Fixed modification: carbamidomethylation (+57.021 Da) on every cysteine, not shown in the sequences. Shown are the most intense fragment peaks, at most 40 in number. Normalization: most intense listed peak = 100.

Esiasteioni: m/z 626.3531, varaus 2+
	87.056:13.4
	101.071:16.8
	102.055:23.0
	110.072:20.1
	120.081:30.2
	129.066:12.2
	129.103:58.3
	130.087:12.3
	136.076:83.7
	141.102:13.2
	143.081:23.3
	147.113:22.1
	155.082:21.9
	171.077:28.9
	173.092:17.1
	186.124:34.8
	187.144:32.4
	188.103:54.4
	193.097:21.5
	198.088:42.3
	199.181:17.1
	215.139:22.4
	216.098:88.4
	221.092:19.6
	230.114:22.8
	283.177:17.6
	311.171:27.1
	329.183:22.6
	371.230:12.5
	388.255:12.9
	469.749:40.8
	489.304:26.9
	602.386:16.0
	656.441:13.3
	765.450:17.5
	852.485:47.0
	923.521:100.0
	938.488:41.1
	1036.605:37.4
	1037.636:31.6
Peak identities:
y1 +K 147.113
y3 +QI 388.255
y4 +T 489.304
y5 +L 602.386
y6 +Y 765.450
y7 +S 852.485
y8 +A 923.521
y9 +I 1036.605
b2 +NT 216.098
b3 +I 329.183
y1-H2O 129.103
y1-NH3 130.087
y3-NH3 371.230
b2-H2O 198.088
b3-H2O 311.171
a1 87.056
a2 188.103
int(TI-CO) 187.144
int(TI) 215.139
int(TQ) 230.114
Imm-Q 101.071
Imm-Y 136.076
First choice: NTIASYLTQIK, 99%
Mods: none; Molecular formula: C56H94N14O18; Calculated monoisotopic mass: 1250.6871 Da; Cleavages seen: 8 of 10; Protein match: Pyruvate:ferredoxin oxidoreductase (nifJ, E6MEU9); Stretches of unproven order: N1-T2, Q9-I10

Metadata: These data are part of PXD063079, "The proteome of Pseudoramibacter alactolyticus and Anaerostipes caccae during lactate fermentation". Species in the dataset: Anaerostipes caccae and Pseudoramibacter alactolyticus. Conditions of this sample: material: cells; time: mid-exponential phase. Proteins were cut into peptides with trypsin. The peptide ions were fragmented by HCD; the mass spectrometer was Q Exactive.